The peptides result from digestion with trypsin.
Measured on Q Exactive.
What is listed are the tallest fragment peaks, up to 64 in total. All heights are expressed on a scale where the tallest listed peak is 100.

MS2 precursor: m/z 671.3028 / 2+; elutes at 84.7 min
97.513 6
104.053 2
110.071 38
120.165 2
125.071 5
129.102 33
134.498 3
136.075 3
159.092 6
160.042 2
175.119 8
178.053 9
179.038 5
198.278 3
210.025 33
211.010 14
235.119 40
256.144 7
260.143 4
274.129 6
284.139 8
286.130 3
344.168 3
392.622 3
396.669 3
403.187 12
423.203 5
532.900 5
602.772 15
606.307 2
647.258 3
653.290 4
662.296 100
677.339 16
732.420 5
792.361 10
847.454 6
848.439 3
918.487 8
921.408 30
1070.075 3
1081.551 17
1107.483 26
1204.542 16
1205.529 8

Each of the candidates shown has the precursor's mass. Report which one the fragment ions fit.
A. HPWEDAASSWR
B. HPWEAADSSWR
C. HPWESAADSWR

A: HPWEDAASSWR.

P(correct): 99%
Fragment matches:
| m/z | ion |
|---|---|
| 110.071 | imm H |
| 159.092 | imm W |
| 175.119 | y1 |
| 235.119 | b2 |
| 256.144 | internal PW-CO |
| 284.139 | internal PW |
| 344.168 | y2-NH3 |
| 403.187 | b3-H2O |
| 602.772 | y10^2+ |
| 606.307 | y5 |
| 647.258 | b5-H2O |
| 662.296 | precursor-H2O^2+ |
| 677.339 | y6 |
| 792.361 | y7 |
| 921.408 | y8 |
| 1107.483 | y9 |
| 1204.542 | y10 |